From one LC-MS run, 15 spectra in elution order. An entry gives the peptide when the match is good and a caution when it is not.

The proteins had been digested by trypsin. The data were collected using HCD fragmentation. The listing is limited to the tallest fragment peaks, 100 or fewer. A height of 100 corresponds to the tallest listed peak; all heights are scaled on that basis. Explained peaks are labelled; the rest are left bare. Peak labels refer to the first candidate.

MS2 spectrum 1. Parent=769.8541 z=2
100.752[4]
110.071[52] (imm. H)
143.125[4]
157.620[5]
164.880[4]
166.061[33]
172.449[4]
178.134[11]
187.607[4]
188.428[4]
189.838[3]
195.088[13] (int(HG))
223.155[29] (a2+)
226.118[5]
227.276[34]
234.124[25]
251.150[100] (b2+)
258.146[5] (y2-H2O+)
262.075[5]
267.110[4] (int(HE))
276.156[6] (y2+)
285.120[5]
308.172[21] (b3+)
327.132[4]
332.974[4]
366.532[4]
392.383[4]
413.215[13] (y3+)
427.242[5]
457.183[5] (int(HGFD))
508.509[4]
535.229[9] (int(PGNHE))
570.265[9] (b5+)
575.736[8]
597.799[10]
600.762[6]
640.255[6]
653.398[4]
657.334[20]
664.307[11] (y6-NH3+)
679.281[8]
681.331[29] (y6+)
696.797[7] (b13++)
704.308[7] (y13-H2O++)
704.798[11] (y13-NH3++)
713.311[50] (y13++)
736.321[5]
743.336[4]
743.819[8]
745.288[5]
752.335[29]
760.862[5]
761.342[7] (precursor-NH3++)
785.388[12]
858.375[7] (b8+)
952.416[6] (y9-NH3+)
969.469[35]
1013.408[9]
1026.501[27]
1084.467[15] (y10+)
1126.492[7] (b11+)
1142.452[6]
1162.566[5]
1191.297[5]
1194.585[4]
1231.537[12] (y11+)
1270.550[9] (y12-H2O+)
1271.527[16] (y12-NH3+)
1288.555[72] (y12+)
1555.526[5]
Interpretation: LHGFDSNSPGNHEK
Probability correct: 99%
Monoisotopic mass: 1537.6910 Da | Intensity explained: 57% | Cleavages seen: 9 of 13

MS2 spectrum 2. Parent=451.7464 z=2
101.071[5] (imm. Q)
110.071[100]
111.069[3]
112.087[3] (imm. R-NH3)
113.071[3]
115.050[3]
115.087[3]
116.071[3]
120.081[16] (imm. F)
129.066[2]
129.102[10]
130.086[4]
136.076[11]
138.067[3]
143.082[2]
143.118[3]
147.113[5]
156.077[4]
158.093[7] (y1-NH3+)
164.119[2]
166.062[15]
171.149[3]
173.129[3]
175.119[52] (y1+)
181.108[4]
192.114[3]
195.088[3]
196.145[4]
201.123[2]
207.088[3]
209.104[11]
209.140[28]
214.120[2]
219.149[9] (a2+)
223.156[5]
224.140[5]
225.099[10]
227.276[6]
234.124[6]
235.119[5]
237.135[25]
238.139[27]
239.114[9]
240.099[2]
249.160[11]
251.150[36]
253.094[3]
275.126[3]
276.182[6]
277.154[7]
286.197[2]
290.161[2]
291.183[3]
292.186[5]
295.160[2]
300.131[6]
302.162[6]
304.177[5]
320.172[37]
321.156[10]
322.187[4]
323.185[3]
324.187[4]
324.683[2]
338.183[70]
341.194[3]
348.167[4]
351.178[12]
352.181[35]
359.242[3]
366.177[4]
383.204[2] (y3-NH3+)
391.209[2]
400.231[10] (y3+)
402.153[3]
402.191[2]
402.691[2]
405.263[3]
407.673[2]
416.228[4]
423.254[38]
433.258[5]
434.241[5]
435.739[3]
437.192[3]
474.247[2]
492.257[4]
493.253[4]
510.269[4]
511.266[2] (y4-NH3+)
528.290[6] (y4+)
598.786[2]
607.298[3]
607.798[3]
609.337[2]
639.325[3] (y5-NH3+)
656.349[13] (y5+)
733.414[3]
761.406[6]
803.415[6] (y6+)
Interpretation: VFQQPQR
Probability correct: 85%
Monoisotopic mass: 901.4770 Da | Intensity explained: 15% | Cleavages seen: 5 of 6

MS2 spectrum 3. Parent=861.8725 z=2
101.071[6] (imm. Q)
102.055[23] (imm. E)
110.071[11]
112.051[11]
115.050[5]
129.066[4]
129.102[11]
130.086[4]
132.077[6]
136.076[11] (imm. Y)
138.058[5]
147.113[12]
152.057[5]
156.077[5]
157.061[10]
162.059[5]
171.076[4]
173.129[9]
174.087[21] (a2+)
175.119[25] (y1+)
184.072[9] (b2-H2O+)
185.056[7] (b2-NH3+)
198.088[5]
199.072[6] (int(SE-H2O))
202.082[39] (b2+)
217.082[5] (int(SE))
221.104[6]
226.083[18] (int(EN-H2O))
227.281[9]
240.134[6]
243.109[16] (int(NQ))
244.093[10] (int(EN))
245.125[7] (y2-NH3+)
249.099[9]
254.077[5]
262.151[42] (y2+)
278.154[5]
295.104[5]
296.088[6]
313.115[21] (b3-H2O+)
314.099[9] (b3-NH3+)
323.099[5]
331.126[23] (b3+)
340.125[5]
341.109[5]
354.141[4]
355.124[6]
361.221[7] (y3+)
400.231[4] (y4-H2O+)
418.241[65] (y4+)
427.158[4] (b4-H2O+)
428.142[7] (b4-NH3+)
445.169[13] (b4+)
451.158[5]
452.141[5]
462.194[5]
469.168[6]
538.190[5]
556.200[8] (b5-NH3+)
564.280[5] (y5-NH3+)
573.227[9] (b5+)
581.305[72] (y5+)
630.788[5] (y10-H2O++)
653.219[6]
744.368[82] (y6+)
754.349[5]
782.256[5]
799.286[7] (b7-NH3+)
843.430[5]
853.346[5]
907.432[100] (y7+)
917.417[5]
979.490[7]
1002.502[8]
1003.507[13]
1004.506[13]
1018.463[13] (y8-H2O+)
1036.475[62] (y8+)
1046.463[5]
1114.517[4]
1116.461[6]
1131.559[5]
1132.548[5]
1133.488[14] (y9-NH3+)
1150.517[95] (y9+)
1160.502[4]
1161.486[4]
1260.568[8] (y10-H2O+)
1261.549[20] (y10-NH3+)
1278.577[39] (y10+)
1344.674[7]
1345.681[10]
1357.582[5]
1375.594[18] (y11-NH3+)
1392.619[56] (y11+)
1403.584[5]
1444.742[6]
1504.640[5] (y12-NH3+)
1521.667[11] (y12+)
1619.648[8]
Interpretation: NSENQNEYYYGVSR
Probability correct: 99%
Monoisotopic mass: 1721.7281 Da | Intensity explained: 74% | Cleavages seen: 12 of 13

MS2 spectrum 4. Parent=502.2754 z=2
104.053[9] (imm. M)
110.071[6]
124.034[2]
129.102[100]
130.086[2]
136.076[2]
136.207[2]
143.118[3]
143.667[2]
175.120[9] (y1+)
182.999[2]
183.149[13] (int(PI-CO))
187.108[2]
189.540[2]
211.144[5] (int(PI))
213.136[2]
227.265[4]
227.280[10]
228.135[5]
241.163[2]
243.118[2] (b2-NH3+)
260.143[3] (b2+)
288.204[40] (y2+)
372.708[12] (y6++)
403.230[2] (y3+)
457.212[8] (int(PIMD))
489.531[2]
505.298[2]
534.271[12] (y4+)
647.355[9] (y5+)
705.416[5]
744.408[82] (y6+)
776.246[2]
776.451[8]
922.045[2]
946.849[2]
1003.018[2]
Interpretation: MKPIMDLR
Probability correct: 99%
Monoisotopic mass: 1002.5354 Da | Intensity explained: 54% | Cleavages seen: 6 of 7

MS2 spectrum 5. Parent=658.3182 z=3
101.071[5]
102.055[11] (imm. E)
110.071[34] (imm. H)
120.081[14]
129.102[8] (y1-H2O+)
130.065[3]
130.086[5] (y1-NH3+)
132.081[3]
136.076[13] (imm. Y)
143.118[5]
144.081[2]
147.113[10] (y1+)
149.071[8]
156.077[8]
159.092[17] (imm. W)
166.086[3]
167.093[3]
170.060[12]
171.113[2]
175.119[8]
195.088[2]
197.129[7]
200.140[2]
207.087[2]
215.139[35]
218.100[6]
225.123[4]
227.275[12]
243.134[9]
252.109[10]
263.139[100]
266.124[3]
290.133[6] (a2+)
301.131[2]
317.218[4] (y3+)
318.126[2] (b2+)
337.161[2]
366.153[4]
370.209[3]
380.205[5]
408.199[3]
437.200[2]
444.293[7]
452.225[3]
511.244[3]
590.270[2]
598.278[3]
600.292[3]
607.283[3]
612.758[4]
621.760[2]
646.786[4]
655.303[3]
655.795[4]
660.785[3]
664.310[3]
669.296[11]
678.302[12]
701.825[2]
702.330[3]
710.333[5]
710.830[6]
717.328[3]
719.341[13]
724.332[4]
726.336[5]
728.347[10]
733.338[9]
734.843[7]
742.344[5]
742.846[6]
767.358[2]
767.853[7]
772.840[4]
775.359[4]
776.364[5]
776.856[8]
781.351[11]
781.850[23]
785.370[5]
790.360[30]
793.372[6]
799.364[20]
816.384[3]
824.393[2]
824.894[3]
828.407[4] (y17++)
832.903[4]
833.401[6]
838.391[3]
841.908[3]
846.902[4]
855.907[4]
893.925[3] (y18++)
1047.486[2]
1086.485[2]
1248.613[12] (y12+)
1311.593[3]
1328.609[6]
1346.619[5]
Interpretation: WMAAAGHPGEDAGLYEAVK
Probability correct: 50%

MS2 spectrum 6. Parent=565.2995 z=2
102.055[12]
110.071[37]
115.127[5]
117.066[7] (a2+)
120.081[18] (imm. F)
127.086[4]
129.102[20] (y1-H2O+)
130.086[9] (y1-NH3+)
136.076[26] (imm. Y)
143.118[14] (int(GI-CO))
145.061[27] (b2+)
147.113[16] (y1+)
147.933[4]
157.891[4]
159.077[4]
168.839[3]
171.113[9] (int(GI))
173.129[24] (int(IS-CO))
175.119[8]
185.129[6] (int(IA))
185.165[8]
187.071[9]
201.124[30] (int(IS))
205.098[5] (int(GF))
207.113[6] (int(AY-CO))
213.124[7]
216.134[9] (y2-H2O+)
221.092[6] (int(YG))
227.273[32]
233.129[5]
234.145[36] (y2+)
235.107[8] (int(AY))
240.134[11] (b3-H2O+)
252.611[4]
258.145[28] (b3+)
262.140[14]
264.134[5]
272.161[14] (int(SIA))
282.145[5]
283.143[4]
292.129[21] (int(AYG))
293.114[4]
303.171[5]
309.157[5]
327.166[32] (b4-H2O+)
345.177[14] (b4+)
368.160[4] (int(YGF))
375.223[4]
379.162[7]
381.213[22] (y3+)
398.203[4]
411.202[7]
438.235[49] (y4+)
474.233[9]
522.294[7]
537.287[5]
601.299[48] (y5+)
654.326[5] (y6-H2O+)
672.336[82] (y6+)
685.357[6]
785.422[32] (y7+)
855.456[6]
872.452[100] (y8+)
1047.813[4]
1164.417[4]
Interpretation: SGISIAYGFSK
Probability correct: 99%
Monoisotopic mass: 1128.5815 Da | Intensity explained: 75% | Cleavages seen: 9 of 10

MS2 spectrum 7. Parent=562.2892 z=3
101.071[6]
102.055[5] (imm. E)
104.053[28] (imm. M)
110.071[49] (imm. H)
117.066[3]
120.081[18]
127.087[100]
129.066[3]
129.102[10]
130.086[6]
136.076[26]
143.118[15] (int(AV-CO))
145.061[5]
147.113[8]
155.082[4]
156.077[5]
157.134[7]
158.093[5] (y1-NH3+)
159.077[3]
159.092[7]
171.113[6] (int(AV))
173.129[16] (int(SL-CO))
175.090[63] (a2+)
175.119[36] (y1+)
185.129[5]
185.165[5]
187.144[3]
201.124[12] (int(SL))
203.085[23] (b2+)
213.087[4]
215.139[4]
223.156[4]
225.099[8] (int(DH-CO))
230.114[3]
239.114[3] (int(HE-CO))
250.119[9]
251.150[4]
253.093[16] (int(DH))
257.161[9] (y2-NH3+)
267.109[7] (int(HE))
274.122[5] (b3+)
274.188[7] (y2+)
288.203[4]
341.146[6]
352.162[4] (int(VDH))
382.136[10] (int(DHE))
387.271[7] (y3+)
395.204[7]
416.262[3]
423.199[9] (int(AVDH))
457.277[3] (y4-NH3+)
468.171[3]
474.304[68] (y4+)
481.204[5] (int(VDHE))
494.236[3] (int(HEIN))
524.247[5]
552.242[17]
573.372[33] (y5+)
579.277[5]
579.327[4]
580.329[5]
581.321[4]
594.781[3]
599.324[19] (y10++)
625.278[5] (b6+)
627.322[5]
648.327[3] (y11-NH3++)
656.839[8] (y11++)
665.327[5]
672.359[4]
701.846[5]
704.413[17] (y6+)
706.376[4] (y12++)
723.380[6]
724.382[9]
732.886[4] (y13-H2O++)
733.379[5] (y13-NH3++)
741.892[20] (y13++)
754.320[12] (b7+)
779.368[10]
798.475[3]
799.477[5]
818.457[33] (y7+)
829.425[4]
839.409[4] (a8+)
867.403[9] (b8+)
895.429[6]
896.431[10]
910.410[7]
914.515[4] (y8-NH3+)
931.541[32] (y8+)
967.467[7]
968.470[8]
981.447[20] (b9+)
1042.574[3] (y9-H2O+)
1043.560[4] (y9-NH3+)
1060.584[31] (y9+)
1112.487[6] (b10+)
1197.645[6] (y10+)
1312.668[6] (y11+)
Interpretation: AMAVDHEINMVSLVR
Probability correct: 99%
Monoisotopic mass: 1683.8436 Da | Intensity explained: 63% | Cleavages seen: 13 of 14

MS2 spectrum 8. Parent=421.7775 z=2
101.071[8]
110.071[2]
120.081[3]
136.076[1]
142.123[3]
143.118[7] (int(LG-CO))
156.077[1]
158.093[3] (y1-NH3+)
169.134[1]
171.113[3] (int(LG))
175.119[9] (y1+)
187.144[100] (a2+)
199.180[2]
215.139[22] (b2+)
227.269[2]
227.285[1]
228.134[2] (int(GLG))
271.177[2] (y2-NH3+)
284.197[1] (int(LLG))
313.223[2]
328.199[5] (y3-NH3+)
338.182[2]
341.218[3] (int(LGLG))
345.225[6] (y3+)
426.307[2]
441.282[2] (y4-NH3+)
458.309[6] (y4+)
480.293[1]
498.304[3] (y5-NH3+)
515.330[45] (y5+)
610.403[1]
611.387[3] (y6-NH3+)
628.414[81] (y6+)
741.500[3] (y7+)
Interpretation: TLLGLGLR
Probability correct: 99%
Monoisotopic mass: 841.5385 Da | Intensity explained: 90% | Cleavages seen: 6 of 7

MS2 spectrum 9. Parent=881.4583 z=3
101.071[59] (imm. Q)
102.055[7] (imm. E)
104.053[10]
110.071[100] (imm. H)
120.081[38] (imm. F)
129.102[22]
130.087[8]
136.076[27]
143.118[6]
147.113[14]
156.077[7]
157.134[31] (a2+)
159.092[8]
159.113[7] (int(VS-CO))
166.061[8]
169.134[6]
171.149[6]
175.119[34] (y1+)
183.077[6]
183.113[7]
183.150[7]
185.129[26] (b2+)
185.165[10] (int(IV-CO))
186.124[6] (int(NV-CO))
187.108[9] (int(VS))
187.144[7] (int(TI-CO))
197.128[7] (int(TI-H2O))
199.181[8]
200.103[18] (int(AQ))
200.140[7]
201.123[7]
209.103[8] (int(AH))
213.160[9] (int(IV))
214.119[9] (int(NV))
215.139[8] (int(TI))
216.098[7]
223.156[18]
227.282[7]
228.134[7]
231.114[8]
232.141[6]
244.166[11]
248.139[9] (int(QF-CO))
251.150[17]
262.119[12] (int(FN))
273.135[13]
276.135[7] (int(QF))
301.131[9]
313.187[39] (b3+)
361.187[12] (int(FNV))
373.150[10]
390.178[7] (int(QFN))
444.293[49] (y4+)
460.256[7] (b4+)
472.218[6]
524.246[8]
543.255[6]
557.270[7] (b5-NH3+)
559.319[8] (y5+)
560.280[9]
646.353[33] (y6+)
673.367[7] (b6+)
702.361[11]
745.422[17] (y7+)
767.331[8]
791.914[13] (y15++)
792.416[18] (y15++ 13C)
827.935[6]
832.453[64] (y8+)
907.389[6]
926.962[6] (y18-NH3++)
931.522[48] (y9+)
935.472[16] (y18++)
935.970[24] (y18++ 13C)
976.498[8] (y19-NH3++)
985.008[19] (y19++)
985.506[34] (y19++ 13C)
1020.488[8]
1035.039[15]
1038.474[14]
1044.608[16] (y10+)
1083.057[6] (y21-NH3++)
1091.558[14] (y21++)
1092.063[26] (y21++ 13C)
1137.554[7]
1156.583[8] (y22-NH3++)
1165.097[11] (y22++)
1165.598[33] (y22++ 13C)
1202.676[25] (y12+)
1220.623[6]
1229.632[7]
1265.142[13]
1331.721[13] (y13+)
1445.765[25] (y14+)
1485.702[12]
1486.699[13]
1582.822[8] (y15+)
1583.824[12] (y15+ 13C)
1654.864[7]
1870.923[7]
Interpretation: IAQFNVVSEAHNEGTIVSVSDGVIR isolated at M+1
Probability correct: 75%

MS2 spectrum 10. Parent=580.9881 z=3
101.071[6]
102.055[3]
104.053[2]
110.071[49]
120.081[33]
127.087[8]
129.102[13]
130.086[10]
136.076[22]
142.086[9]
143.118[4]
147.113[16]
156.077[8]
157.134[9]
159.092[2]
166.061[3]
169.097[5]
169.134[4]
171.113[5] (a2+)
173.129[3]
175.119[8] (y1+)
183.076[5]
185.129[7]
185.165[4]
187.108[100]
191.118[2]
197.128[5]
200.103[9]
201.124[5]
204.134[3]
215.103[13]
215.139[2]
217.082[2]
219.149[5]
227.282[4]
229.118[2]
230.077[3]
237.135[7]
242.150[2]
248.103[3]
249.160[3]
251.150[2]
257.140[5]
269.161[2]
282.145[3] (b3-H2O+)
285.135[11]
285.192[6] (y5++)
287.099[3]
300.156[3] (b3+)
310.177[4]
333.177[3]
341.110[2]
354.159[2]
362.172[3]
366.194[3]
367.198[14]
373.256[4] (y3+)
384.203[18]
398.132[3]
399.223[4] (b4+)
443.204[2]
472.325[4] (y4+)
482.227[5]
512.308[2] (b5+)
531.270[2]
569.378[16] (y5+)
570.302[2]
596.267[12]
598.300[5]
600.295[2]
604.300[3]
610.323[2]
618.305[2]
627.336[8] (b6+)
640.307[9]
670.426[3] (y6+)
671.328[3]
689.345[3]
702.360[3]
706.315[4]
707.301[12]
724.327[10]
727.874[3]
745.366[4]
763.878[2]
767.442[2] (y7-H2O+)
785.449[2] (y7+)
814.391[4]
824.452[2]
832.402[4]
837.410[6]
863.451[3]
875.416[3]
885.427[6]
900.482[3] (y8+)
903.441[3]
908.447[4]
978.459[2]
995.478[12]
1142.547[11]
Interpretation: PTTVIDLTDDTPVVVR
Probability correct: 90%
Monoisotopic mass: 1739.9305 Da | Intensity explained: 11% | Cleavages seen: 11 of 15

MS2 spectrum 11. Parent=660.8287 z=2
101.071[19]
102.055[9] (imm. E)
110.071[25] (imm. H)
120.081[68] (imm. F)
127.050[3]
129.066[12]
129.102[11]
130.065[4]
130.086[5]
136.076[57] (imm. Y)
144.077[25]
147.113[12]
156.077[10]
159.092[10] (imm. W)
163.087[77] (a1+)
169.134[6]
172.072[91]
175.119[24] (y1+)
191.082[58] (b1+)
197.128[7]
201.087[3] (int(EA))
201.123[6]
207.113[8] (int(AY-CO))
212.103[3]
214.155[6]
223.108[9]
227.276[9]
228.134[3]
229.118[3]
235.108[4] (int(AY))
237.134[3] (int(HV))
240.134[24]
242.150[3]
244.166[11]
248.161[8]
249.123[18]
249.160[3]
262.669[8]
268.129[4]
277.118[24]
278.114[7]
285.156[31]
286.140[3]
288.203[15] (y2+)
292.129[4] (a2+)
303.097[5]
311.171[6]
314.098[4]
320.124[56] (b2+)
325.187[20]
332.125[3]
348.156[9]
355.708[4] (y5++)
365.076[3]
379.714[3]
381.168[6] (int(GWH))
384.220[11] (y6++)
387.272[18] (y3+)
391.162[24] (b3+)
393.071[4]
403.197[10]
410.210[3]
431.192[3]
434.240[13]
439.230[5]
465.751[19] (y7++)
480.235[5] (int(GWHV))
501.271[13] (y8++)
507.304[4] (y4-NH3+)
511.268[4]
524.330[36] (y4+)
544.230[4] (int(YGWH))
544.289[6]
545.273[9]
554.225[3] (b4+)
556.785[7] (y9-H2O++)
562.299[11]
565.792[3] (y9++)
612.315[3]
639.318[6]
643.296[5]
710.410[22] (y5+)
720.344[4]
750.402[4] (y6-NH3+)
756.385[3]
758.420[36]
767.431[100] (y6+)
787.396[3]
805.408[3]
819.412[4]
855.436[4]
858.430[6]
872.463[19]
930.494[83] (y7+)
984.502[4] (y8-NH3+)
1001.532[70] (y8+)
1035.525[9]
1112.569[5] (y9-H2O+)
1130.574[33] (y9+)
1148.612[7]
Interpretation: (carb)-FEAYGWHVIR
Probability correct: 85%
Monoisotopic mass: 1319.6411 Da | Intensity explained: 59% | Cleavages seen: 9 of 9

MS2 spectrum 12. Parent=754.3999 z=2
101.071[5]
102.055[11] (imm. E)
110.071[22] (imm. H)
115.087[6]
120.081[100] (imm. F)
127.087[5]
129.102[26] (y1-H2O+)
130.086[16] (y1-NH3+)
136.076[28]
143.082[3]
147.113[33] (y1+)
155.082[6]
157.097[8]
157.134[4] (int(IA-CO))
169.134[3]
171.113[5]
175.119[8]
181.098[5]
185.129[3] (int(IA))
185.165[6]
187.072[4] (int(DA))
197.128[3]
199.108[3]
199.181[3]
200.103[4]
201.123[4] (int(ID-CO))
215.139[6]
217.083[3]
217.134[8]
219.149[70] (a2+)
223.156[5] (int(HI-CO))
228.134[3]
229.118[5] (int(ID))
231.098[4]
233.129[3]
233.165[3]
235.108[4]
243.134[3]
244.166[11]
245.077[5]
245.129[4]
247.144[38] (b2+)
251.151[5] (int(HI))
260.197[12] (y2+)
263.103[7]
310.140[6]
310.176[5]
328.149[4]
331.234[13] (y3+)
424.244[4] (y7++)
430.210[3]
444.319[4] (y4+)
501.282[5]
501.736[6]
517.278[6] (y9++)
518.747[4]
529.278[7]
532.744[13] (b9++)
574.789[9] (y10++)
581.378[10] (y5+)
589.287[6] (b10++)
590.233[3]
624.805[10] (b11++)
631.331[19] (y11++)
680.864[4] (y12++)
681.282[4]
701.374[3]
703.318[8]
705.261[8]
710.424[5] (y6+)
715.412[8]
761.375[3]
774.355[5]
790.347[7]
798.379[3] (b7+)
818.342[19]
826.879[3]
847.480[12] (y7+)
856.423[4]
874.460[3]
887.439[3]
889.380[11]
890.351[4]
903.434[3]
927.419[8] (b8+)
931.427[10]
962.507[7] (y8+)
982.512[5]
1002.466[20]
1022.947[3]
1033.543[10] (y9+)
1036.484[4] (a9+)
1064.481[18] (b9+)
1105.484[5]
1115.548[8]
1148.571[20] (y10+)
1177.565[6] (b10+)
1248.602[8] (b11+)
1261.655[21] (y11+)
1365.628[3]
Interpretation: FVIDADHEHIAIK
Probability correct: 99%
Monoisotopic mass: 1506.7831 Da | Intensity explained: 62% | Cleavages seen: 12 of 12

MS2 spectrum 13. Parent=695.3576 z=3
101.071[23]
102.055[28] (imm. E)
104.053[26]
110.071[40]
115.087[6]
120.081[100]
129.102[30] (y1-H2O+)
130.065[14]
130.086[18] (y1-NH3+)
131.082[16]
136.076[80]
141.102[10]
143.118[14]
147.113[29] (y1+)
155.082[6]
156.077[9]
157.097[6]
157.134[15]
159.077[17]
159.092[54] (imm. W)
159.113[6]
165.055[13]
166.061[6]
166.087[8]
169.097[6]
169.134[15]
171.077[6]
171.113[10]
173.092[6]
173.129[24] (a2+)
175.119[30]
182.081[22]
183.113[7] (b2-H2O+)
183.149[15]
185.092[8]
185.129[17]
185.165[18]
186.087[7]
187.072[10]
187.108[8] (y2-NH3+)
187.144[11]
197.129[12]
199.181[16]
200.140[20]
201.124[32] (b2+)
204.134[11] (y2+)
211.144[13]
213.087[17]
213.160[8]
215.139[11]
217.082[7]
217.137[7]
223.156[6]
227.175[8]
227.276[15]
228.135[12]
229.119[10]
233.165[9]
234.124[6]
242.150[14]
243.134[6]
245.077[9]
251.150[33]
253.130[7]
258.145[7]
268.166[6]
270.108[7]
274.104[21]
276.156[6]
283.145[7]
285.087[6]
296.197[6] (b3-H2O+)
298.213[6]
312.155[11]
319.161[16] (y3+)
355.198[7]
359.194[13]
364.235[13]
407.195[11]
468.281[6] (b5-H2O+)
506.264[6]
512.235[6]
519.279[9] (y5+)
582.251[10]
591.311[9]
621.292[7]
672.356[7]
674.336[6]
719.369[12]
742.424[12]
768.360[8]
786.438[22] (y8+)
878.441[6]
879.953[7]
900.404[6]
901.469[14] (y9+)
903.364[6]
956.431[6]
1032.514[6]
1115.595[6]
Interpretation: LSLATPVDEAWDGPLSLN(deam)GK
Probability correct: 90%
Monoisotopic mass: 2083.0474 Da | Intensity explained: 22% | Cleavages seen: 7 of 19

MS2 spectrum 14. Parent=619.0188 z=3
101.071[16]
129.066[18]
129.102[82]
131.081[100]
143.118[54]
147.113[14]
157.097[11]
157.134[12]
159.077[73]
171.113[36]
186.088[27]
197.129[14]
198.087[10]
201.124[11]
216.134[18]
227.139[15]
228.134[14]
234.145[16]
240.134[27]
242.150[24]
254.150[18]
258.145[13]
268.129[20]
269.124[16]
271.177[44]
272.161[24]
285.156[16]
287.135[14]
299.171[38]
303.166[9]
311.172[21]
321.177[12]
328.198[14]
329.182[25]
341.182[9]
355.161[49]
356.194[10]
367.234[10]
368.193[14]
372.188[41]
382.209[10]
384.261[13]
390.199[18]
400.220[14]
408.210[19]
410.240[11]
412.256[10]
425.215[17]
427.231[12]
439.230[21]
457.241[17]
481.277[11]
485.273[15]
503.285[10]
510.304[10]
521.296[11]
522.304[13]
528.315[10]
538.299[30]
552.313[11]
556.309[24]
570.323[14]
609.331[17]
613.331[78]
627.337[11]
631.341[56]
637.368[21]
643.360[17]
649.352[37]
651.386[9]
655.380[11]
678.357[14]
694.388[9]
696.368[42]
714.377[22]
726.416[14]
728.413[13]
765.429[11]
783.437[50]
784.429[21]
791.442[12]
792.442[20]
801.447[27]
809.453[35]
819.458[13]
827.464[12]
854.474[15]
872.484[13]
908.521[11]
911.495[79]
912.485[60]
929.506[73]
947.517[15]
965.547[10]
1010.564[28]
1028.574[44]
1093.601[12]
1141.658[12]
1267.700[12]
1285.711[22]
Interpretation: no peptide assigned

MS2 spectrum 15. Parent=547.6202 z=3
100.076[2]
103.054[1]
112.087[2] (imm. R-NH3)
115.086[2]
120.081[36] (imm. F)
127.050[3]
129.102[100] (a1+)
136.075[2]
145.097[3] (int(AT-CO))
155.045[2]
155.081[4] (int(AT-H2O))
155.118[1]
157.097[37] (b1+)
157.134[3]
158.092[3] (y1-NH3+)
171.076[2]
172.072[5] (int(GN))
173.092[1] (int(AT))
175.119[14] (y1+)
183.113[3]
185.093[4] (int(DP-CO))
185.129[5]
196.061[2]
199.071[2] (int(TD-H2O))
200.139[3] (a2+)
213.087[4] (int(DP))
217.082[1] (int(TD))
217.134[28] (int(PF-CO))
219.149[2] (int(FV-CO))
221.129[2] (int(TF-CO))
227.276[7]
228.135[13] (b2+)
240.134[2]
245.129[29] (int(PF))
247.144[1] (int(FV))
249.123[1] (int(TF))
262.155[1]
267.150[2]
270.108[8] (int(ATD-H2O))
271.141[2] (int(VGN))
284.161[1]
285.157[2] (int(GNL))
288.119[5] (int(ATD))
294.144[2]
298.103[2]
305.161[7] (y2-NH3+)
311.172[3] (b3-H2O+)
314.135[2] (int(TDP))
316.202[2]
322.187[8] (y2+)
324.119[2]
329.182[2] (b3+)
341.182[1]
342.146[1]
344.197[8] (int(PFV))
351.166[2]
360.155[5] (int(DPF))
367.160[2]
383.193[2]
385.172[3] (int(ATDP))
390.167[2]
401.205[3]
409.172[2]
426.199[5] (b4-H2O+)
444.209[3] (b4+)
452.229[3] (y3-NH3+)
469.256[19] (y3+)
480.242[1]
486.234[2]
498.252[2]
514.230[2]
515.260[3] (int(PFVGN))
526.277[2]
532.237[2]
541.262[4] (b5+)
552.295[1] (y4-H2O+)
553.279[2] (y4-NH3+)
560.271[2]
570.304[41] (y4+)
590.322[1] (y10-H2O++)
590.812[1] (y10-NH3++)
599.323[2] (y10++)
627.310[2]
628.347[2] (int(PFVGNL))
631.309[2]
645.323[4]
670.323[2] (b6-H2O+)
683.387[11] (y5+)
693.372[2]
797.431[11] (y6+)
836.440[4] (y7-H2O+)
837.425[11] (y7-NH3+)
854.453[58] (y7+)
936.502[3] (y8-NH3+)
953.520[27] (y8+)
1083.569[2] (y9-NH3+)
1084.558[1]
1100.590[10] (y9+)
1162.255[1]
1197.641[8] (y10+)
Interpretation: (carb)-IATDPFVGNLTFFR
Probability correct: 90%
Monoisotopic mass: 1639.8358 Da | Intensity explained: 87% | Cleavages seen: 13 of 13